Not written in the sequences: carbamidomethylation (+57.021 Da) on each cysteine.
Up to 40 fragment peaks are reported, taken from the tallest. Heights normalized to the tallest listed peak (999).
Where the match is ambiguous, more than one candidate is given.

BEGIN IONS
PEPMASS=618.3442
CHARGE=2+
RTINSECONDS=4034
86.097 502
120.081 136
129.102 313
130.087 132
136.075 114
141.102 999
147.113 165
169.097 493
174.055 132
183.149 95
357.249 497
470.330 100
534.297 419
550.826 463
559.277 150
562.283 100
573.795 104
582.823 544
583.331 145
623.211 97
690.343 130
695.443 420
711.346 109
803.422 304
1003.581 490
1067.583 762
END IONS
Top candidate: APPM[Oxidation]QPQLPLK [99%]
Modifications: oxidation on M4
Theoretical neutral mass: 1234.6744 Da
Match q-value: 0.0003
Source protein: Phosphodiesterase (CHLRE_13g603000v5, A0A2K3D180)
Protein's organism: Chlamydomonas reinhardtii
Precursor neutral mass: 1234.674 Da
Order not fixed by the main ion series: P3-Q5, P6-Q7, P9-L10
Explained peaks: y(1) 147.113 | y(3) 357.249 | y(4) 470.330 | y(6) 695.443 | y(9) 1067.583 | y(9)++ 534.297 | y(10)++ 582.823 | b(2) 169.097 | y(1)-H2O 129.102 | y(1)-NH3 130.087 | y(10)-CH4SO++ 550.826 | a(2) 141.102 | int. PM[Oxidation]QPQL 711.346 | imm L/I 86.097

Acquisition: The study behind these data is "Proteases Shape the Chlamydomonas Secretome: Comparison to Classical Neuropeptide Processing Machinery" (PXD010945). The specimen is from Chlamydomonas reinhardtii. Cleavage enzyme: trypsin. The instrument in this experiment was Orbitrap Fusion.